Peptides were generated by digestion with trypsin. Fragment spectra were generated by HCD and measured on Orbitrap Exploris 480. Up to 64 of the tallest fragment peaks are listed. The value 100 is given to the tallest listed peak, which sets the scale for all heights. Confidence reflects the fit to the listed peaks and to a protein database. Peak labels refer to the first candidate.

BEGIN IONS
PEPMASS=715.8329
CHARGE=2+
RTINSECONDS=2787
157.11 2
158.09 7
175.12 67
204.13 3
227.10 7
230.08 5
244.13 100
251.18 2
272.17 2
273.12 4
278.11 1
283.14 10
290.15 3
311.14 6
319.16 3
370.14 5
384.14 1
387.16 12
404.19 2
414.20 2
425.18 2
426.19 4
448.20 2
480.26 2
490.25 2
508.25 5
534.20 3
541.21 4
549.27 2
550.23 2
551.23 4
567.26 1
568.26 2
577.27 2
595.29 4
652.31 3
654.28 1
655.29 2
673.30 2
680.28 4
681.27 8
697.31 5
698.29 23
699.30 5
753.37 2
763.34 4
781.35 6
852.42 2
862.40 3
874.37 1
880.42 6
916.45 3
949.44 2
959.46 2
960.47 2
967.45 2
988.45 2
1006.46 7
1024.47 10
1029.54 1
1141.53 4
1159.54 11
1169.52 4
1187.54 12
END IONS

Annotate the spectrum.
y2 at 244.13 | b5 at 508.25 | b6 at 595.29 | b7 at 652.31 | b8 at 781.35 | b9 at 880.42 | b10 at 967.45 | b11 at 1024.47 | b12 at 1187.54 | y2-NH3 at 227.10 | b6-H2O at 577.27 | b8-H2O at 763.34 | b9-H2O at 862.40 | b10-H2O at 949.44 | b11-H2O at 1006.46 | b12-H2O at 1169.52 | a5 at 480.26 | a9 at 852.42 | a12 at 1159.54

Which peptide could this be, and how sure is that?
{"EALGHSGEVSGYPQ": "99%"}

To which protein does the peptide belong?
Low molecular mass lipoprotein PBMHP-6 (P09334), residues 234 to 247; it is shared, with other genes numbering 2.

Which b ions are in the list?
b5, b6, b7, b8, b9, b10, b11 and b12.